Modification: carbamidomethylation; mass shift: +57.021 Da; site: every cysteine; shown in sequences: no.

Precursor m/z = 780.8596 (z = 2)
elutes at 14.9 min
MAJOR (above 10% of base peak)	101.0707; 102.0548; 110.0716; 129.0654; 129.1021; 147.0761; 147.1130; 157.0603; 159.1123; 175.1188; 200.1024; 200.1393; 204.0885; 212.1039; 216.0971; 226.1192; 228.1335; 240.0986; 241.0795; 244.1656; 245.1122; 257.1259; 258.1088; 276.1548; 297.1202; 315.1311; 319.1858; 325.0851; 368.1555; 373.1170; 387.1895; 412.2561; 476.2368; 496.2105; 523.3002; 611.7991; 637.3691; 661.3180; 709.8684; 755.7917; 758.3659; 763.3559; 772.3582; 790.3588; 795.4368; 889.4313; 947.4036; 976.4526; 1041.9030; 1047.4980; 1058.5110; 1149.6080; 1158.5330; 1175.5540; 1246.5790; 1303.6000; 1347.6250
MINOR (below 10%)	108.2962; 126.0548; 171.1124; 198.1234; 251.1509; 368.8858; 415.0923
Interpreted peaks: y1 +K (147.1130) | y2 +E (276.1548) | y4 +AE (476.2368) | y6 +NA (661.3180) | y7 +E (790.3588) | y8 +V (889.4313) | y9 +S (976.4526) | y10 +A (1047.4980) | y11 +Q (1175.5540) | y12 +A (1246.5790) | y13 +G (1303.6000) | b2 +EQ (258.1088) | b3 +G (315.1311) | y1-18 (129.1021) | y3-18 (387.1895) | y11-17 (1158.5330) | b2-18 (240.0986) | b2-17 (241.0795) | b3-18 (297.1202) | b4-18 (368.1555) | b5-18 (496.2105) | a1 (102.0548) | prec-17(2+) (772.3582) | int(GA) (129.0654) | int(AQ) (200.1024) | int(QGA) (257.1259) | immonium Q (101.0707)
First choice: EQGAQASVENAAEEK (prob. 0.99)
Chemical formula: C62H101N19O28
Calculated mass: 1559.7063 Da
Mass error: -1.1 ppm
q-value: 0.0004
Precursor neutral mass: 1559.705 Da
Order not shown by the fragments: E1-Q2, N10-A11, A12-E13

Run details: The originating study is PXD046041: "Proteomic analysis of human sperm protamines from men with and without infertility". Organism of origin: Homo sapiens. Conditions of this sample: material: sperm; extract: acid-extracted protamines, gel bands of protamine 1 and 2. The peptides come from proteins digested with trypsin. The mass spectrometer used for acquisition was Orbitrap Fusion Lumos.